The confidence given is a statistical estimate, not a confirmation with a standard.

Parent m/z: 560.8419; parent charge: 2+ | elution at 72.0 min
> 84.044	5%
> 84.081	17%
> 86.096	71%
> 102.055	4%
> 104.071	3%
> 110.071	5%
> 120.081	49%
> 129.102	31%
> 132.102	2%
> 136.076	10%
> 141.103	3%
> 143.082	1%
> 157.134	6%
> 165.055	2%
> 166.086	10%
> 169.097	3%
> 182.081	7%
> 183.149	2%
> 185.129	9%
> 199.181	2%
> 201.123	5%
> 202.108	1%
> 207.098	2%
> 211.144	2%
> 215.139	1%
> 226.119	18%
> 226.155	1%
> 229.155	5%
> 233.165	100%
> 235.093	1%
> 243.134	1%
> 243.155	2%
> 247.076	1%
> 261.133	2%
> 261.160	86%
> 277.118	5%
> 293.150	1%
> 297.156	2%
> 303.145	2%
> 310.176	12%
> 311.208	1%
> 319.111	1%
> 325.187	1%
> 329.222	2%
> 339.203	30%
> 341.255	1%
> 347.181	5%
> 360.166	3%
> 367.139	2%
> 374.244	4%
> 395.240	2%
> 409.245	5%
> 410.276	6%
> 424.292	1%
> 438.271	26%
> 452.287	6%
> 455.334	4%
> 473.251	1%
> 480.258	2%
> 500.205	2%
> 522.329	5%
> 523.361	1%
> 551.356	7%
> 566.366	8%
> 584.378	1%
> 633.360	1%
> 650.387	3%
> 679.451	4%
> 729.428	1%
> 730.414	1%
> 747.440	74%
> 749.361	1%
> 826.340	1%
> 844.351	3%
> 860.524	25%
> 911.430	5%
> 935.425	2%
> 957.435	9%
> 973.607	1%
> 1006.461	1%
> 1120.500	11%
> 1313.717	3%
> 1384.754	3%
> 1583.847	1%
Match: FIIPQIVKY
Probability: 0.99
Not ruled out: none
Modified residues: none; Molecular formula: C57H89N11O12; Precursor mass error: +0.0 ppm; Bonds covered: 8 of 8; Taxon: Homo sapiens; Order taken from the database: none
Annotated peaks: 84.044 = imm. Q-NH3, 84.081 = imm. K-NH3, 86.096 = imm. L/I, 120.081 = imm. F, 136.076 = imm. Y, 182.081 = y1, 183.149 = int(IP-CO), 211.144 = int(IP), 226.119 = int(PQ), 233.165 = a2, 261.160 = b2, 293.150 = y2-NH3, 310.176 = y2, 339.203 = int(IPQ), 341.255 = int(IVK), 374.244 = b3, 409.245 = y3, 438.271 = int(PQIV), 452.287 = int(IIPQ), 522.329 = y4, 566.366 = int(PQIVK), 633.360 = y5-NH3, 650.387 = y5, 730.414 = y6-NH3, 747.440 = y6, 860.524 = y7, 973.607 = y8

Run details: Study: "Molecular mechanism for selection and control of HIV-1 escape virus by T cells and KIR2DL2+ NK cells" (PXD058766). Species listed for the study: Homo sapiens and Human immunodeficiency virus 1. The sample: strain: CD4.221-C*12:02; material: B lymphoblastoid cells; treatment: HIV-1 NL4-3 PolV472A infection; genotype: virus Pol V472A mutant; time: 3 days post infection; extract: HLA class I peptides (W6/32 immunoprecipitation); fraction: even fraction pool. A protease was not used on the sample before the peptides were measured. Tandem mass spectra were obtained on Q Exactive HF.